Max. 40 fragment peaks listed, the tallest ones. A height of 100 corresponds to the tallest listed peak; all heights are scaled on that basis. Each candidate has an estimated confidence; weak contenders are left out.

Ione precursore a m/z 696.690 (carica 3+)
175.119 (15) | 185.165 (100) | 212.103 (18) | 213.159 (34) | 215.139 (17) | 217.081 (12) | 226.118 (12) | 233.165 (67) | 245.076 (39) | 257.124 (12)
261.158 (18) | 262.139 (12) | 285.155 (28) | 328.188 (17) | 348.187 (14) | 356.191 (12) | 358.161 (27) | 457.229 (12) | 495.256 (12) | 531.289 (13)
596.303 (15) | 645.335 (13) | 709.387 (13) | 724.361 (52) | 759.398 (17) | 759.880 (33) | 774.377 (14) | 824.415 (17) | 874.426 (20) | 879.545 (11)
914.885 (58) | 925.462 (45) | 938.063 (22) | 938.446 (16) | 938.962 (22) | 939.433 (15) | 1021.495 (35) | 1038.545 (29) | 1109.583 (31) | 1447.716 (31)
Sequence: LVDEIAPNSKFDEVVQER 99%
Modifications: none
Backbone bonds with an ion: 10 of 17
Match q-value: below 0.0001
Source protein: Enoyl-CoA hydratase/isomerase family protein (SPO3700, Q5LM64)
Residues: 209-226
Protein's organism: Ruegeria pomeroyi
Identified fragments: 185.165 a(2), 724.361 y(12)++, 1021.495 y(8), 213.159 b(2), 759.880 y(13)++, 1447.716 y(12), 358.161 int DEI, 874.426 y(7), 328.188 b(3), 759.398 y(6), 175.119 y(1), 531.289 y(4), 457.229 b(4)
Probable co-eluting peptide: VGQALTDLTFSNK/2 at m/z 697.37, with 285.155 b(3), 348.187 y(3), 356.191 b(4), 495.256 y(4), 596.303 y(5), 709.387 y(6), 824.415 y(7), 925.462 y(8), 1038.545 y(9), 1109.583 y(10)

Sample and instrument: The study's record names Alteromonas macleodii and Ruegeria pomeroyi DSS-3. The sample: strain: DSS-3; material: cells; medium: glucose + acetate. Protease: trypsin. The mass spectrometer was Orbitrap Fusion.